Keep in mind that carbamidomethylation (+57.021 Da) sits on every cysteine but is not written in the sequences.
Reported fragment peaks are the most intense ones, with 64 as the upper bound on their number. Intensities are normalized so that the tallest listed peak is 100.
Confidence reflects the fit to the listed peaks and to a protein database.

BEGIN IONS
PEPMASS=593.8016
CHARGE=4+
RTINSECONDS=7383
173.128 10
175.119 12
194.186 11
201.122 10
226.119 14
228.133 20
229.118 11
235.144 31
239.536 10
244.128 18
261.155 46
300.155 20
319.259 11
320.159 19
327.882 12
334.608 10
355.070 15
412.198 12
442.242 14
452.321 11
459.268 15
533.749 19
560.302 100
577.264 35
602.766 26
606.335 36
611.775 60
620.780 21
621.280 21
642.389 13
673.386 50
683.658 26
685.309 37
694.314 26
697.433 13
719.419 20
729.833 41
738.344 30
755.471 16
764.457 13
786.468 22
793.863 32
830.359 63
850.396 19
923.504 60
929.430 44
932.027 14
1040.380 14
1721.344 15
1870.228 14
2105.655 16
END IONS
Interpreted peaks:
y2 +NK	261.155
y5 +GEL	560.302
y6 +L	673.386
y7 +L	786.468
b7	830.359
b8 +V	929.430
b9²⁺ +H	533.749
b10²⁺ +S	577.264
b11²⁺ +S	620.780
b12²⁺ +F	694.314
b13²⁺ +A	729.833
b14²⁺ +Q	793.863
b15²⁺ +L	850.396
y2-NH3	244.128
b11-H2O²⁺	611.775
b12-H2O²⁺	685.309
internal VQ	228.133
internal LGE	300.155
b11²⁺ iso1	621.280
Proposed peptides:
  TRDVQDDVHSSFAQLLGELNK (confidence 99%)
Mods: none | Monoisotopic mass: 2371.1768 Da | Matched intensity: 56% | Cleavages seen: 11 of 20 | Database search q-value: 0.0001 | From protein: Serpin B6 (LOC115569725, A0A671Z396) | Protein positions: 104-124 | Species: Sparus aurata

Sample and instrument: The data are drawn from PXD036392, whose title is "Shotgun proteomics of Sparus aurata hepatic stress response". The sample was sourced from Sparus aurata. Experimental condition: material: liver; trial: overcrowding; time: 54 days. Proteins were digested with trypsin. The experiment used Q Exactive as its mass spectrometer.